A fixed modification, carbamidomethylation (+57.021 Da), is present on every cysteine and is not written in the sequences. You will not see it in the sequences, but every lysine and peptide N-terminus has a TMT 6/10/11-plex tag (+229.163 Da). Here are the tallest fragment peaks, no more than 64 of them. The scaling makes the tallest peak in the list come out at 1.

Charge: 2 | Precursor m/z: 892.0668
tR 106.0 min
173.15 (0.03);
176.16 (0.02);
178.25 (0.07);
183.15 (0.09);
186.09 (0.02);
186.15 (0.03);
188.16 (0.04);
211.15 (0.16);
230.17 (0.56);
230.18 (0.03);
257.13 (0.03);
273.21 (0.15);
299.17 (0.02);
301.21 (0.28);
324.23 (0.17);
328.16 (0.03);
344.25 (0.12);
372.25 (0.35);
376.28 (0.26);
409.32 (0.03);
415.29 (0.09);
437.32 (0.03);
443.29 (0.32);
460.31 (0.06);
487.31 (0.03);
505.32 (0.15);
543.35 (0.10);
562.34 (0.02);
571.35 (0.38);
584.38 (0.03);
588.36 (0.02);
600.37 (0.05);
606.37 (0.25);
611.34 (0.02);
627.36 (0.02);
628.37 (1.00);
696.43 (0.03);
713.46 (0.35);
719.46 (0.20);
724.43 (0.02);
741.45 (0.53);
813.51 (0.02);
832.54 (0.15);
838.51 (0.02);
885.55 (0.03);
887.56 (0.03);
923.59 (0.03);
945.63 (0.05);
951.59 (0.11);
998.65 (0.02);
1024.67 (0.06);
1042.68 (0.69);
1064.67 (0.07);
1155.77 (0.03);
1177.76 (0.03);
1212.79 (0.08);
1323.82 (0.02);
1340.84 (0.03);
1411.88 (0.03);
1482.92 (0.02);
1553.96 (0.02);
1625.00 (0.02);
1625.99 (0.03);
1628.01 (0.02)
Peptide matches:
  AAAQGIPLLLTEK	near certain, 99%
Mods: only the fixed ones
Theoretical neutral mass: 1782.1021 Da
Intensity explained: 92%
Bond coverage: 12 of 12
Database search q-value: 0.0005
Protein: Glycoside hydrolase family 18 (Dhaf_4489, B8FWJ2)
Protein positions: 186-198
Measured neutral mass: 1782.119 Da
Ions assigned:
173.15 (0.03) ?;
176.16 (0.02) ?;
178.25 (0.07) ?;
183.15 (0.09) internal IP-CO;
186.09 (0.02) internal QG;
186.15 (0.03) ?;
188.16 (0.04) ?;
211.15 (0.16) internal IP;
230.17 (0.56) cleaved tag;
230.18 (0.03) ?;
257.13 (0.03) internal AQG;
273.21 (0.15) a1;
299.17 (0.02) internal QGI;
301.21 (0.28) b1;
324.23 (0.17) internal IPL;
328.16 (0.03) internal AAQG;
344.25 (0.12) a2;
372.25 (0.35) b2;
376.28 (0.26) y1;
409.32 (0.03) ?;
415.29 (0.09) a3;
437.32 (0.03) internal IPLL;
443.29 (0.32) b3;
460.31 (0.06) ?;
487.31 (0.03) y2-H2O;
505.32 (0.15) y2;
543.35 (0.10) a4;
562.34 (0.02) ?;
571.35 (0.38) b4;
584.38 (0.03) ?;
588.36 (0.02) y3-H2O;
600.37 (0.05) a5;
606.37 (0.25) y3;
611.34 (0.02) b5-NH3;
627.36 (0.02) ?;
628.37 (1.00) b5;
696.43 (0.03) ?;
713.46 (0.35) a6;
719.46 (0.20) y4;
724.43 (0.02) b6-NH3;
741.45 (0.53) b6;
813.51 (0.02) ?;
832.54 (0.15) y5;
838.51 (0.02) b7;
885.55 (0.03) ?;
887.56 (0.03) ?;
923.59 (0.03) a8;
945.63 (0.05) y6;
951.59 (0.11) b8;
998.65 (0.02) ?;
1024.67 (0.06) y7-H2O;
1042.68 (0.69) y7;
1064.67 (0.07) b9;
1155.77 (0.03) y8;
1177.76 (0.03) b10;
1212.79 (0.08) y9;
1323.82 (0.02) y10-NH3;
1340.84 (0.03) y10;
1411.88 (0.03) y11;
1482.92 (0.02) y12;
1553.96 (0.02) ?;
1625.00 (0.02) ?;
1625.99 (0.03) ?;
1628.01 (0.02) ?

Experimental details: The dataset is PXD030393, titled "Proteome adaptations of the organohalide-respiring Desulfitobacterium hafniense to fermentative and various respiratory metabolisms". Source organism: Desulfitobacterium hafniense DCB-2. The sample: strain: DCB-2; material: cells; extract: OFF-Gel peptide fraction; fraction: 07. Protease used: trypsin. Spectra from Orbitrap Fusion Lumos, fragmentation method HCD.